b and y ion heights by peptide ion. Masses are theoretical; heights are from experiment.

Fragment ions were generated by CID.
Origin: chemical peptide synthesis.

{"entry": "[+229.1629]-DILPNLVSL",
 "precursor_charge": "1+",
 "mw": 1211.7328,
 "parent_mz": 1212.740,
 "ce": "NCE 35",
 "mz": [1081.646, 994.613, 895.545, 868.550, 782.461, 755.466, 668.418, 642.382, 571.365, 458.281, 345.197],
 "intensity": [450, 1000, 540, 10, 150, 50, 20, 90, 710, 200, 50],
 "label": ["b8", "b7", "b6", "y8", "b5", "y7", "b4", "y6", "b3", "b2", "b1"]}

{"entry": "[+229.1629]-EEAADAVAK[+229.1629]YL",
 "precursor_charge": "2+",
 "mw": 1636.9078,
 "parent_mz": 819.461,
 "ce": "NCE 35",
 "mz": [1279.710, 1150.667, 1079.630, 1008.593, 986.499, 915.462, 893.566, 753.914, 745.357, 723.460, 672.382, 652.423, 640.358, 630.330, 559.292, 540.319, 488.255, 359.213],
 "intensity": [90, 150, 110, 120, 130, 200, 650, 750, 1000, 310, 960, 150, 20, 170, 150, 10, 240, 100],
 "label": ["y10", "y9", "y8", "y7", "b8", "b7", "y6", "b10^2+", "b5", "y4", "b9^2+", "y3", "y10^2+", "b4", "b3", "y8^2+", "b2", "b1"]}

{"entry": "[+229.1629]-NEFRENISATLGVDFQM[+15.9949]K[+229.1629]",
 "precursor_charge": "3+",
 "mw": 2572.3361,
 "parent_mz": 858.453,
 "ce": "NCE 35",
 "mz": [1099.541, 1069.555, 1026.023, 1019.511, 1012.534, 961.994, 913.465, 888.460, 830.946, 798.438, 781.412, 752.901, 696.359, 651.370, 645.836, 610.317, 523.311, 473.256, 376.276],
 "intensity": [105, 158, 263, 105, 105, 211, 158, 1000, 421, 263, 579, 316, 263, 105, 105, 105, 53, 105, 105],
 "label": ["b17^2+", "y7", "b16^2+", "b6", "y6", "b15^2+", "y5", "b14^2+", "b13^2+", "y4", "b12^2+", "b11^2+", "b10^2+", "y3", "b9^2+", "b8^2+", "y2", "b2", "y1"]}

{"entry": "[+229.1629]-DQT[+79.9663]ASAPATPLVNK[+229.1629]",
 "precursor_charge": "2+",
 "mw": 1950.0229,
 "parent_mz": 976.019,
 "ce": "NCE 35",
 "mz": [1606.840, 1575.762, 1478.782, 1461.719, 1362.650, 1297.768, 1249.566, 1226.731, 1152.514, 1139.699, 1068.661, 1051.466, 900.572, 883.376, 812.339, 803.924, 799.524, 739.895, 725.307, 702.471, 654.270, 649.388, 613.869, 589.387, 570.353, 490.319, 486.308, 473.256, 376.276, 345.197],
 "intensity": [30, 90, 20, 50, 30, 470, 30, 230, 20, 280, 1000, 120, 250, 300, 110, 60, 450, 30, 70, 50, 50, 20, 30, 100, 50, 150, 30, 140, 290, 130],
 "label": ["y13", "b13", "y12", "b12", "b11", "y11", "b10", "y10", "b9", "y9", "y8", "b8", "y6", "b6", "b5", "y13^2+", "y5", "y12^2+", "b4", "y4", "b3", "y11^2+", "y10^2+", "y3", "y9^2+", "y2", "y7^2+", "b2", "y1", "b1"]}

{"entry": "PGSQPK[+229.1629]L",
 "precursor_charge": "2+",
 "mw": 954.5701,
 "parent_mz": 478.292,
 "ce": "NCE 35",
 "mz": [858.525, 801.503, 714.471, 586.413, 489.360, 467.225, 429.766, 412.745, 401.255, 370.172, 357.739, 242.114, 155.081],
 "intensity": [40, 60, 30, 1000, 40, 50, 30, 290, 70, 370, 20, 50, 30],
 "label": ["y6", "y5", "y4", "y3", "y2", "b5", "y6^2+", "b6^2+", "y5^2+", "b4", "y4^2+", "b3", "b2"]}

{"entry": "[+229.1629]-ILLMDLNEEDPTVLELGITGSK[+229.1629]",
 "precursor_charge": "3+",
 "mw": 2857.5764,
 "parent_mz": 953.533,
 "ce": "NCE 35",
 "mz": [1825.982, 1712.898, 1415.729, 1300.702, 1171.659, 1146.693, 1145.588, 1080.068, 1042.617, 1033.609, 1022.554, 928.574, 908.991, 904.567, 844.469, 815.490, 791.482, 734.461, 722.435, 700.463, 623.384, 621.377, 573.850, 569.422, 520.329, 463.308, 456.338, 452.787, 376.276, 343.254],
 "intensity": [40, 200, 240, 80, 540, 80, 20, 60, 120, 120, 20, 140, 40, 200, 60, 40, 600, 280, 100, 80, 40, 560, 40, 40, 1000, 340, 60, 20, 460, 40],
 "label": ["b14", "b13", "b10", "b9", "b8", "y9", "y19^2+", "y18^2+", "b7", "y8", "y17^2+", "b6", "y15^2+", "y7", "y14^2+", "b5", "y6", "y5", "y12^2+", "b4", "y10^2+", "y4", "y9^2+", "b3", "y3", "y2", "b2", "y7^2+", "y1", "b1"]}

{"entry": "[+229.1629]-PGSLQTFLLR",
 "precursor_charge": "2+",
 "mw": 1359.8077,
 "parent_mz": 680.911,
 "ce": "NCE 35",
 "mz": [1186.703, 1073.619, 1034.599, 977.578, 960.535, 890.546, 813.467, 777.462, 712.419, 649.403, 584.361, 548.355, 517.803, 489.293, 471.276, 401.287, 389.235, 384.244, 327.223, 288.203],
 "intensity": [350, 440, 170, 100, 370, 130, 280, 130, 220, 1000, 220, 80, 10, 60, 290, 60, 20, 100, 10, 30],
 "label": ["b9", "b8", "y9", "y8", "b7", "y7", "b6", "y6", "b5", "y5", "b4", "y4", "y9^2+", "y8^2+", "b3", "y3", "y6^2+", "b2", "b1", "y2"]}

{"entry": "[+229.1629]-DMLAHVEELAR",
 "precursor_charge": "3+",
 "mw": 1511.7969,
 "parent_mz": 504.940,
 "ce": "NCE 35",
 "mz": [924.490, 896.486, 853.453, 797.418, 716.394, 669.850, 660.359, 634.331, 617.325, 589.322, 584.811, 577.789, 519.291, 513.268, 488.283, 476.238, 462.749, 448.747, 427.230, 399.212, 359.240, 358.701, 345.197, 246.156, 175.119],
 "intensity": [20, 10, 50, 70, 580, 560, 760, 90, 670, 150, 370, 170, 10, 60, 290, 80, 50, 210, 370, 1000, 110, 50, 180, 20, 130],
 "label": ["y8", "b6", "y7", "b5", "y6", "b10^2+", "b4", "b9^2+", "y5", "b3", "y10^2+", "b8^2+", "y9^2+", "b7^2+", "y4", "b2", "y8^2+", "b6^2+", "y7^2+", "b5^2+", "y3", "y6^2+", "b1", "y2", "y1"]}

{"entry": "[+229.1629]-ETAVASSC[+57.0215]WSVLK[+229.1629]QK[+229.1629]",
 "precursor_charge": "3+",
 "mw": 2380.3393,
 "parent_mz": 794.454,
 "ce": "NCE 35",
 "mz": [1851.056, 1751.988, 1680.951, 1593.919, 1520.762, 1506.887, 1407.678, 1346.856, 1308.609, 1221.577, 1160.777, 1073.745, 1035.498, 1012.074, 1003.543, 974.676, 961.550, 939.513, 926.032, 876.498, 875.467, 861.592, 840.979, 797.463, 788.435, 753.947, 701.403, 673.932, 630.366, 580.892, 537.376, 531.298, 504.334, 487.842, 460.260, 431.300, 376.276, 359.213],
 "intensity": [20, 30, 30, 40, 100, 30, 70, 50, 70, 70, 260, 200, 300, 1000, 740, 680, 430, 1000, 410, 780, 180, 680, 480, 30, 80, 200, 500, 380, 720, 280, 220, 460, 500, 460, 220, 170, 390, 270],
 "label": ["y12", "y11", "y10", "y9", "b12", "y8", "b11", "y7", "b10", "b9", "y6", "y5", "b8", "y14^2+", "b14^2+", "y4", "y13^2+", "b13^2+", "y12^2+", "y11^2+", "b7", "y3", "y10^2+", "y9^2+", "b6", "y8^2+", "b5", "y7^2+", "b4", "y6^2+", "y5^2+", "b3", "y2", "y4^2+", "b2", "y3^2+", "y1", "b1"]}

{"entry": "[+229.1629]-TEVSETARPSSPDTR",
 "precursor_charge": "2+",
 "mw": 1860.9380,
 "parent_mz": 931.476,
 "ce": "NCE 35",
 "mz": [1687.834, 1586.786, 1402.692, 1374.706, 1103.589, 1087.549, 947.488, 915.464, 876.451, 844.420, 793.897, 775.404, 766.371, 759.363, 701.850, 646.361, 559.329, 460.260, 276.167],
 "intensity": [20, 1000, 10, 20, 70, 80, 20, 20, 10, 50, 80, 50, 20, 150, 50, 20, 10, 30, 180],
 "label": ["b14", "b13", "y13", "b11", "b8", "y10", "b7", "y8", "b6", "b14^2+", "b13^2+", "b5", "y14^2+", "y7", "y13^2+", "b4", "b3", "b2", "y2"]}

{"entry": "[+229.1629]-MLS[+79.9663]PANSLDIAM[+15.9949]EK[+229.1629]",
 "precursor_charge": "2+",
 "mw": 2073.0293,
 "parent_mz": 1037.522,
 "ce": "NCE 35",
 "mz": [1713.833, 1698.768, 1600.749, 1433.751, 1422.690, 1351.653, 1336.698, 1265.661, 1238.569, 1151.618, 1123.542, 1064.586, 1010.458, 951.502, 923.426, 857.420, 836.475, 809.383, 738.346, 723.391, 668.853, 652.354, 641.293, 576.313, 505.318, 474.295, 376.276, 361.211],
 "intensity": [30, 70, 50, 980, 30, 110, 30, 170, 290, 190, 70, 90, 250, 310, 260, 40, 540, 290, 20, 230, 20, 80, 70, 350, 320, 190, 1000, 190],
 "label": ["y13", "b13", "y12", "y11", "b11", "b10", "y10", "y9", "b9", "y8", "b8", "y7", "b7", "y6", "b6", "y13^2+", "y5", "b5", "b4", "y4", "y10^2+", "y3", "b3", "y8^2+", "y2", "b2", "y1", "b1"]}

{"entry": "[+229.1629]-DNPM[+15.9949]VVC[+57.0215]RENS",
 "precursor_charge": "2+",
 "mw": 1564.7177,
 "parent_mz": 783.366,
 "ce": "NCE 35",
 "mz": [1346.639, 1221.535, 1107.492, 1061.496, 1010.439, 901.465, 863.404, 802.397, 764.336, 730.845, 703.328, 673.823, 665.267, 611.271, 609.302, 556.293, 505.723, 505.237, 459.240, 432.206, 382.671, 345.197],
 "intensity": [110, 590, 250, 70, 20, 270, 120, 150, 200, 570, 100, 140, 240, 30, 90, 60, 20, 80, 510, 30, 10, 1000],
 "label": ["b9", "y10", "y9", "b7", "y8", "b6", "y7", "b5", "y6", "b10^2+", "b4", "b9^2+", "y5", "y10^2+", "b8^2+", "b3", "y8^2+", "y4", "b2", "y7^2+", "y6^2+", "b1"]}

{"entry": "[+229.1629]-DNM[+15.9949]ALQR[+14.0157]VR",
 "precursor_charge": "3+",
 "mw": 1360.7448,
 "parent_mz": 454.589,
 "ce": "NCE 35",
 "mz": [918.455, 790.397, 685.447, 677.313, 606.275, 594.324, 572.363, 544.790, 509.285, 459.240, 444.304, 378.746, 345.197, 343.227, 286.685, 274.187, 175.119],
 "intensity": [20, 120, 40, 400, 230, 1000, 290, 590, 830, 100, 120, 100, 520, 100, 60, 140, 430],
 "label": ["b6", "b5", "y5", "b4", "b3", "b8^2+", "y4", "b7^2+", "y8^2+", "b2", "y3", "y6^2+", "b1", "y5^2+", "y4^2+", "y2", "y1"]}

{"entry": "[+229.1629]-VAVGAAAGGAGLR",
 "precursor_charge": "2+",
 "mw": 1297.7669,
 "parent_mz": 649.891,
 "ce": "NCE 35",
 "mz": [1124.662, 1011.578, 970.543, 954.557, 899.506, 883.520, 826.498, 800.437, 769.477, 743.416, 698.440, 672.379, 627.403, 601.342, 556.366, 530.305, 499.344, 473.283, 416.262, 400.276, 372.212, 345.224, 329.239, 301.174],
 "intensity": [110, 130, 1000, 120, 440, 70, 60, 820, 160, 130, 200, 150, 180, 110, 140, 120, 500, 30, 20, 530, 40, 20, 470, 210],
 "label": ["b12", "b11", "y12", "b10", "y11", "b9", "b8", "y10", "b7", "y9", "b6", "y8", "b5", "y7", "b4", "y6", "b3", "y5", "y4", "b2", "y9^2+", "y3", "b1", "y7^2+"]}